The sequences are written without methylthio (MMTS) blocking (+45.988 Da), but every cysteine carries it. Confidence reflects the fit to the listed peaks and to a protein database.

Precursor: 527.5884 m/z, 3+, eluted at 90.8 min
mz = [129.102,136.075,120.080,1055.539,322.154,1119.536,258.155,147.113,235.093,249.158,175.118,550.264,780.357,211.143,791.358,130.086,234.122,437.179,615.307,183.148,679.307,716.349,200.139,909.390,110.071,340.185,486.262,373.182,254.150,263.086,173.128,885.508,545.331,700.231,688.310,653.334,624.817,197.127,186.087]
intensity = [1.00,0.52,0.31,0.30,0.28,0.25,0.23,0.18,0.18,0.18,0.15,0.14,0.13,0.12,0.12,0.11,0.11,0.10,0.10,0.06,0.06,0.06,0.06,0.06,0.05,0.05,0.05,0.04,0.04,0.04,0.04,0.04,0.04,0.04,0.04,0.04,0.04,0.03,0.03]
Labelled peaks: y1+ +R at 175.118 | y2+ +M(ox) at 322.154 | y3+ +D at 437.179 | y4+ +L at 550.264 | y5+ +E at 679.307 | y6+ +T at 780.357 | y7+ +E at 909.390 | y9+ +PL at 1119.536 | b2+ +IC at 263.086 | y2-CH4SO+ at 258.155 | y3-CH4SO+ at 373.182 | y9-CH4SO+ at 1055.539 | y10-H2O++ at 615.307 | a2+ at 235.093 | internal PLE at 340.185
What it could be: {"ICAKPLETELDM(ox)R": "secure"}
Formula: C65H113N17O22S3; Calculated monoisotopic mass: 1579.7408 Da; Bonds covered: 9 of 12; Measured neutral mass: 1579.743 Da; Residues whose order the peaks leave open: I1-C2, A3-K4, P5-L6

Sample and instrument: Species: Saccharomyces cerevisiae. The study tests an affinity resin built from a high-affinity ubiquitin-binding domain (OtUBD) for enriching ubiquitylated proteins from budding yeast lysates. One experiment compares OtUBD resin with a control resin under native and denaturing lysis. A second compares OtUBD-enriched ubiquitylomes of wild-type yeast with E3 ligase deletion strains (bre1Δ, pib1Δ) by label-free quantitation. Yeast grown in YPD to mid-log phase and lysed by cryogrinding with NEM. Lysate was native or urea-denatured, then pulled down with OtUBD or control resin and eluted with glycine pH 2.5. Proteins were MMTS-alkylated, trypsin-digested and analysed by LC-MS/MS on a Q Exactive. Peptides were generated by digestion with trypsin. The instrument used was Q Exactive.